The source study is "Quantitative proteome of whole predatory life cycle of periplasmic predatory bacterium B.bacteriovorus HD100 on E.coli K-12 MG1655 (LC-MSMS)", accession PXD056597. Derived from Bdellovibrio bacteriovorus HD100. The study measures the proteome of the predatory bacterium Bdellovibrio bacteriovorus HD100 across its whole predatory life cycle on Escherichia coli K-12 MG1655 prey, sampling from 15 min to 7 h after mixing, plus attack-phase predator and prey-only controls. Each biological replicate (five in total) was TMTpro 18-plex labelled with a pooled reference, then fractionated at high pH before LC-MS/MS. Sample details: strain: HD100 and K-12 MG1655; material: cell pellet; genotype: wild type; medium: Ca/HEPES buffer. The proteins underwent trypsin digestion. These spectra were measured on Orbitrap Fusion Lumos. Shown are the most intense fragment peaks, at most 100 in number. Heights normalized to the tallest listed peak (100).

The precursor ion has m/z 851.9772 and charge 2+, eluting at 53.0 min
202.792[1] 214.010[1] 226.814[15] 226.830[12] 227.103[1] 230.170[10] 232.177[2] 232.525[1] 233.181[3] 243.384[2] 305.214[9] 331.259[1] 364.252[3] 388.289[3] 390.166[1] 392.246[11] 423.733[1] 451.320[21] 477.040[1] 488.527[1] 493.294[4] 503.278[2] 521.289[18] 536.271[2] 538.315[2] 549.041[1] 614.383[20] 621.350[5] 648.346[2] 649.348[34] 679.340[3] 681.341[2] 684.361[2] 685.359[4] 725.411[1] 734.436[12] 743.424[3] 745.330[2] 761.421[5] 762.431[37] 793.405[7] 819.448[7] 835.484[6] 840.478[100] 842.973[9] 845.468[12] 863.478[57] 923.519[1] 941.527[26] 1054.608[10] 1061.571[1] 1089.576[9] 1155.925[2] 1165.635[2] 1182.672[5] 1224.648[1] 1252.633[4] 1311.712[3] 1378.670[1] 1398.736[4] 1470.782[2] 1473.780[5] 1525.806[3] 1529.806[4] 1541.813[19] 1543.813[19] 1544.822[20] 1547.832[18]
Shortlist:
- (tmtpro)-SEQLTPEYK(tmtpro) (99%)
Chemical formula: C64[13C]14H125N13[15N]4O24
From protein: Maleylacetoacetate isomerase / glutathione S-transferase (maiA, Q6MR10)
Residues: 47-55
Species: Bdellovibrio bacteriovorus
Neutral mass: 1701.940 Da
Residues the ladder does not order: none
Ion assignments: 227.10 (internal-PE), 305.21 (whole tag), 364.25 (a1), 390.17 (internal-PEY), 392.25 (b1), 451.32 (y1), 493.29 (a2), 503.28 (b2-H2O), 521.29 (b2), 614.38 (y2), 621.35 (a3), 649.35 (b3), 725.41 (y3-H2O), 734.44 (a4), 743.42 (y3), 762.43 (b4), 835.48 (a5), 840.48 (y4), 842.97 (p-H2O^2+), 845.47 (b5-H2O), 863.48 (b5), 923.52 (y5-H2O), 941.53 (y5), 1054.61 (y6), 1089.58 (b7), 1165.64 (y7-NH3), 1182.67 (y7), 1224.65 (a8), 1252.63 (b8), 1311.71 (y8)